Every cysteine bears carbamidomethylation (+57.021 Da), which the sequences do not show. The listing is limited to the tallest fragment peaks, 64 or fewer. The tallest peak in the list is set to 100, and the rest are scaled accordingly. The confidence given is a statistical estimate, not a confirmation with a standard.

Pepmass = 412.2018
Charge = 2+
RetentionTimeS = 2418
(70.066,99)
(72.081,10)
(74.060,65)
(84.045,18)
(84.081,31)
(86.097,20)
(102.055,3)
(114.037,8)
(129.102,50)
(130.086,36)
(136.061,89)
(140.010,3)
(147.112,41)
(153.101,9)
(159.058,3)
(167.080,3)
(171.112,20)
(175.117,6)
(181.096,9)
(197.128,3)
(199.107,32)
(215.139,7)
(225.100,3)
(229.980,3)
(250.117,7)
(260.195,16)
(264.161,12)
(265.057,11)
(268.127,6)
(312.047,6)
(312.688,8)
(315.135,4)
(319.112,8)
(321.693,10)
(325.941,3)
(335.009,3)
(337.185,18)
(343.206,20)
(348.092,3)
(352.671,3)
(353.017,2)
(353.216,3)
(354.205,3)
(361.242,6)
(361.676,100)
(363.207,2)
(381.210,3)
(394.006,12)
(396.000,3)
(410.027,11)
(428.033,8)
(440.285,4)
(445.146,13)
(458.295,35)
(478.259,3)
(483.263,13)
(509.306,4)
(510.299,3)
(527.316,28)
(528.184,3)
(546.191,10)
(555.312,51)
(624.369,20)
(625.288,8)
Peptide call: TPS(ph)PTLK
Certainty: 0.99
Mass error: +0.3 ppm
Share of listed intensity explained: 66%
Backbone bonds with an ion: 6 of 6
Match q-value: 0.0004
Order not fixed by the main ion series: none
What each peak is:
mz,ion
70.07,imm P
74.06,a1
84.08,imm K-17
86.10,imm L/I
129.10,y1-18
130.09,y1-17
147.11,y1
171.11,a2
181.10,b2-18
197.13,internal-TL-18
199.11,b2
215.14,internal-TL
260.20,y2
264.16,y5-98(2+)
265.06,internal-PS(ph)
268.13,b3-98
312.69,y6-98(2+)
348.09,b3-18
352.67,y6-18(2+)
361.24,y3
361.68,y6(2+)
363.21,parent-98(2+)
440.29,y4-18
445.15,b4-18
458.30,y4
527.32,y5-98
546.19,b5-18
624.37,y6-98
625.29,y5

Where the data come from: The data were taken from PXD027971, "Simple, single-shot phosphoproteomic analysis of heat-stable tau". The study's record names Macaca mulatta and Rattus norvegicus. Sample conditions: material: dorsolateral prefrontal cortex; time: 25.3 years of age; age group: aged; extract: heat-stable fraction, TiO2 phosphopeptide enrichment. Digest: trypsin. Tandem mass spectra were obtained on Q Exactive.